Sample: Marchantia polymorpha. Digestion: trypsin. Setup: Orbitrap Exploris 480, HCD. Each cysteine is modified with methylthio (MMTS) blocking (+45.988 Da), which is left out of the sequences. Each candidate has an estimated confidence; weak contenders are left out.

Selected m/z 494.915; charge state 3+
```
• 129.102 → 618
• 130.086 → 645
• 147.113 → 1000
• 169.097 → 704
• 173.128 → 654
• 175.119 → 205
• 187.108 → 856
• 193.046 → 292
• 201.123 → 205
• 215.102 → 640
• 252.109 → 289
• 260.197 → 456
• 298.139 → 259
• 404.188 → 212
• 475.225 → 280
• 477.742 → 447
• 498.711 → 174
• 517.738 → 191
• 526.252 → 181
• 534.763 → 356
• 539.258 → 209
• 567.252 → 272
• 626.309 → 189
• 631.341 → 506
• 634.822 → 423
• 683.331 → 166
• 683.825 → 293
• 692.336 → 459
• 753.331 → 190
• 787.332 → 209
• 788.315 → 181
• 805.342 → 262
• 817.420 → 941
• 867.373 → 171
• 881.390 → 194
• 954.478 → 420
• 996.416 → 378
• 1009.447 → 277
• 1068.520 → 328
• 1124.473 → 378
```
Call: VDSINHWNEQIK
Confidence: 99%
Alternative assignments: n/a
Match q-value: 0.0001; Protein: Uncharacterized protein (AXG93_537s1040, A0A176WE81); Location: 283-294; Protein's organism: Marchantia polymorpha; Stretches of unproven order: S3-I4, N8-Q10
Peak assignments:
```
• 129.102 → 618 y1-H2O+
• 130.086 → 645 y1-NH3+
• 147.113 → 1000 y1+
• 169.097 → 704 n/a
• 173.128 → 654 SI-CO internal
• 175.119 → 205 n/a
• 187.108 → 856 a2+
• 193.046 → 292 n/a
• 201.123 → 205 SI internal
• 215.102 → 640 b2+
• 252.109 → 289 NH internal
• 260.197 → 456 y2+
• 298.139 → 259 n/a
• 404.188 → 212 n/a
• 475.225 → 280 n/a
• 477.742 → 447 y7++
• 498.711 → 174 n/a
• 517.738 → 191 n/a
• 526.252 → 181 y8-NH3++
• 534.763 → 356 y8++
• 539.258 → 209 n/a
• 567.252 → 272 n/a
• 626.309 → 189 y10-NH3++
• 631.341 → 506 y5+
• 634.822 → 423 y10++
• 683.331 → 166 y11-H2O++
• 683.825 → 293 y11-NH3++
• 692.336 → 459 y11++
• 753.331 → 190 n/a
• 787.332 → 209 n/a
• 788.315 → 181 n/a
• 805.342 → 262 n/a
• 817.420 → 941 y6+
• 867.373 → 171 n/a
• 881.390 → 194 n/a
• 954.478 → 420 y7+
• 996.416 → 378 n/a
• 1009.447 → 277 n/a
• 1068.520 → 328 y8+
• 1124.473 → 378 n/a
```